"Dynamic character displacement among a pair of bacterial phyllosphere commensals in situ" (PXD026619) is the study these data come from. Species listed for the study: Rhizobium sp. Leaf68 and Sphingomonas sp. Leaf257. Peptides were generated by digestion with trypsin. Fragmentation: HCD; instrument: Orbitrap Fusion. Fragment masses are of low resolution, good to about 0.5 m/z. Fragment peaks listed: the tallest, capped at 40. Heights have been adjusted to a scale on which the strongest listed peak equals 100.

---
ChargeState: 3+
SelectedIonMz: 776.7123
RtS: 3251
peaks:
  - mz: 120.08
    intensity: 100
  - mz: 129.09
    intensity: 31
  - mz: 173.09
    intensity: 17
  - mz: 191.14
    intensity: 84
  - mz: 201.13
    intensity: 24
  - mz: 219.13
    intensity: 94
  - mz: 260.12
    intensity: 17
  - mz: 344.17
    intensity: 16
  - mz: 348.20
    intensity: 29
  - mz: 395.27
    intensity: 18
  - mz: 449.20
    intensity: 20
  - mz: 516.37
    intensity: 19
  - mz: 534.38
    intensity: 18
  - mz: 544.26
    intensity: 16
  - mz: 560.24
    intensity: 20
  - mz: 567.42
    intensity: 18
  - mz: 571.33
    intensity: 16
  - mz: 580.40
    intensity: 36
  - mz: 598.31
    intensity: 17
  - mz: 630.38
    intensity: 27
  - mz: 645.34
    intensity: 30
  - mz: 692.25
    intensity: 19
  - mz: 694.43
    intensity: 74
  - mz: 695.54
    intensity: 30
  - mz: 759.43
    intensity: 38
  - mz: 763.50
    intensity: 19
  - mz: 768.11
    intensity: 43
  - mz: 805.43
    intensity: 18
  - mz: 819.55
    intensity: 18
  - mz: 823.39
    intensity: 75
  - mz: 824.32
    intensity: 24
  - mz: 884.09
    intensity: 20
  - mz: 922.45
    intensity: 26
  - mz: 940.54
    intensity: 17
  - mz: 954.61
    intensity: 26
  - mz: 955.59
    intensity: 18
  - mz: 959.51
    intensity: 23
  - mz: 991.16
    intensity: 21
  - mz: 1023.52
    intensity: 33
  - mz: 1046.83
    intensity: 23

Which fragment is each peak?
120.08 → immonium F
129.09 → y(1)-H2O
191.14 → a(2)
201.13 → b(2)-H2O
219.13 → b(2)
348.20 → b(3)
395.27 → y(3)
449.20 → b(4)
544.26 → b(5)-H2O
567.42 → y(10)-H2O++
580.40 → y(5)
694.43 → y(6)
695.54 → y(6) isotope
805.43 → y(7)-H2O
819.55 → y(14)++ or b(7)
823.39 → y(7)
824.32 → y(7) isotope
884.09 → y(15)++
922.45 → y(8)
940.54 → y(16)++
991.16 → y(17)++
1023.52 → y(9)

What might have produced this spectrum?
FAETLEKVC(+57.02)VQTVENGQM(+15.99)TK
Estimated confidence: 99%

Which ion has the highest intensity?
The ion immonium F accounts for m/z 120.08: the immonium ion of phenylalanine.